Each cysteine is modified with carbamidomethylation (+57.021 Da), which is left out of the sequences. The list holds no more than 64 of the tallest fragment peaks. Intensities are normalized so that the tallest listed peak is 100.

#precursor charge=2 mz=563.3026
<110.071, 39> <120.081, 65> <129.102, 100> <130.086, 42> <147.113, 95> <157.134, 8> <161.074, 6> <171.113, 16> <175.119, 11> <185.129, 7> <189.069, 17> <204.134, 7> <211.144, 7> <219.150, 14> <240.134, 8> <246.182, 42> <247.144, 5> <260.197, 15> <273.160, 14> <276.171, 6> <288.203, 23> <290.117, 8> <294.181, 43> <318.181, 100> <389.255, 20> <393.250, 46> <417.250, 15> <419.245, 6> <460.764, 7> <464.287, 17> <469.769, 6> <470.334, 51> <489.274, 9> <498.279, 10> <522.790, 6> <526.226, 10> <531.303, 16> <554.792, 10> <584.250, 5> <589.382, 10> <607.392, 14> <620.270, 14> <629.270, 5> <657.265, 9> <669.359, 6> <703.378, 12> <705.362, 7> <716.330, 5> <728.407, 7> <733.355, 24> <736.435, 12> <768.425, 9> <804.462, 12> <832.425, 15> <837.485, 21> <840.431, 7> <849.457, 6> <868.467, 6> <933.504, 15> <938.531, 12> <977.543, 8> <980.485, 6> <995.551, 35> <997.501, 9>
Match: KEM[Oxidation]SQIVFK [firm]
Modified residues: oxidation on M3; Calculated monoisotopic mass: 1124.5900 Da; Precursor error: +0.6 ppm; Matched intensity: 46%; Bond coverage: 6 of 8
Annotated peaks: Imm-F 120.08, y1-H2O 129.10, y1-NH3 130.09, y1 147.11, b2-H2O 240.13, y2-H2O 276.17, y2 294.18, y3 393.25, precursor-CH4SO++ 531.30, precursor-NH3++ 554.79, b5 620.27, b6-CH4SO 669.36, a6 705.36, b6-NH3 716.33, b6 733.36, b7-CH4SO 768.43, y7-CH4SO 804.46, b7 832.43, y7 868.47, y8-CH4SO 933.50, y8-NH3 980.49, y8 997.50

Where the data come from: Proteolysis was carried out with trypsin. Precursors were fragmented using HCD; instrument: Orbitrap Exploris 480.